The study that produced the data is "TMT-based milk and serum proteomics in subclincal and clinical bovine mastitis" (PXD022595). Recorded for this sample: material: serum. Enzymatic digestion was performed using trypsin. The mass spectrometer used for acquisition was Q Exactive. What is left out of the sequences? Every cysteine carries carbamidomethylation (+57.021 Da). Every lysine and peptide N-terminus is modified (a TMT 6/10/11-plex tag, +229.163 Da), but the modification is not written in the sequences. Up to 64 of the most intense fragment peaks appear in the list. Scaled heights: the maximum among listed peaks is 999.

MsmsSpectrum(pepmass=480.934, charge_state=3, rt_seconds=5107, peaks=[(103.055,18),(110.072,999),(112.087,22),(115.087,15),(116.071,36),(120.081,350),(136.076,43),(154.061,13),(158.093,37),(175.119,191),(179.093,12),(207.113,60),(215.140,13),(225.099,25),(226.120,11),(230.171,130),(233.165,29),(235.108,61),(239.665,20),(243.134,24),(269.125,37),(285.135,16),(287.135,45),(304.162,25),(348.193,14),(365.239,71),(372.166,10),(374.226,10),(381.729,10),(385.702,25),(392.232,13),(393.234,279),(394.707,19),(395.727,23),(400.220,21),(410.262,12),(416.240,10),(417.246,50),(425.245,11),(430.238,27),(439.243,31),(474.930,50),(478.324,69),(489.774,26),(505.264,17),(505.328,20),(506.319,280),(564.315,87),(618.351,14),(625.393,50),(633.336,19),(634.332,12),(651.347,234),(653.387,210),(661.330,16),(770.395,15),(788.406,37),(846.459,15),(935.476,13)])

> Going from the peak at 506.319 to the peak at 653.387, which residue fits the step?
Delta = 147.068; match: phenylalanine (F) (residue mass 147.068).

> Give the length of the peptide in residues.
Peptide length = 9 residues.

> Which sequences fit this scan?
YIFHSFIER 0.99

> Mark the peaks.
  110.072 Imm-H
  120.081 Imm-F
  506.319 b2
  393.234 b1
  651.347 y5
  653.387 b3
  175.119 y1
  230.171 whole tag
  564.315 y4
  365.239 a1
  478.324 a2
  235.108 int(SF)
  207.113 int(SF-CO)
  417.246 y3
  474.930 parent-H2O 3+
  625.393 a3
  287.135 y2-NH3
  136.076 Imm-Y
  788.406 y6
  158.093 y1-NH3
  439.243 b5 2+
  430.238 b5-H2O 2+
  304.162 y2
  385.702 y6-H2O 2+
  225.099 int(HS)
  243.134 int(IE)
  395.727 b4 2+
  112.087 Imm-R-NH3
  400.220 y3-NH3
  394.707 y6 2+
  633.336 y5-H2O
  285.135 int(FH)
  770.395 y6-H2O
  348.193 int(SFI)
  215.140 int(IE-CO)
  935.476 y7
  372.166 int(FHS)